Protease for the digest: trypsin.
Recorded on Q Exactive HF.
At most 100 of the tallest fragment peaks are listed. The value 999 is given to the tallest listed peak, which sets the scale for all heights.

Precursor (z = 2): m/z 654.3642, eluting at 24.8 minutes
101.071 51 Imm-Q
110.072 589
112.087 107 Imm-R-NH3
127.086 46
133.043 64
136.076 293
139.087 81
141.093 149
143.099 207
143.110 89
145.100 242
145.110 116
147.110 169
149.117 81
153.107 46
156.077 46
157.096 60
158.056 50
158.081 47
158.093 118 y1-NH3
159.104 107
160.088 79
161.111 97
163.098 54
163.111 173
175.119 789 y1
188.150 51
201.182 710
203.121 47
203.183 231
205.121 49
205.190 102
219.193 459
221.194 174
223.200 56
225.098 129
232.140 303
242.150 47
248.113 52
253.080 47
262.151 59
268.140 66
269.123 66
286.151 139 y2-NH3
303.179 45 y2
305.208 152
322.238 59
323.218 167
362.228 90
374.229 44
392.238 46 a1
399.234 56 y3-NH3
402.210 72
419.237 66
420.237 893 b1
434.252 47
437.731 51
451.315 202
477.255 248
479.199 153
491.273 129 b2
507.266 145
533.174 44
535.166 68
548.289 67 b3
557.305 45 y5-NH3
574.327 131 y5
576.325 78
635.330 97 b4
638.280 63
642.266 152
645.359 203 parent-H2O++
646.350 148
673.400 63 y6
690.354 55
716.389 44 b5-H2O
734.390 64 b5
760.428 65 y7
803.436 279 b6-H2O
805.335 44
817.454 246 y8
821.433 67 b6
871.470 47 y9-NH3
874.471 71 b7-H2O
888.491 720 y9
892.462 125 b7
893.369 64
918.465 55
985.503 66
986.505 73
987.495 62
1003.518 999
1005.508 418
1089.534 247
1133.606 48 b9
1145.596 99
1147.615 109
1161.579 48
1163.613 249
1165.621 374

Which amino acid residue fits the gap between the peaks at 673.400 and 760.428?
The gap equals 87.028 and corresponds to serine (S), which has a residue mass of 87.032.

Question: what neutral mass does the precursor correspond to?
Neutral mass = 2 × (m/z − 1.00728) = 1306.714 Da.

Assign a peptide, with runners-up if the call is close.
[iTRAQ8plex]-DAGSVSALQR
Est. probability: 99%

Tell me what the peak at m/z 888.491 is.
Ion y9 is the peak at m/z 888.491: the last 9 residues (AGSVSALQR), charge 1+.

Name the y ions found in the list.
y1, y2, y5, y6, y7, y8 and y9.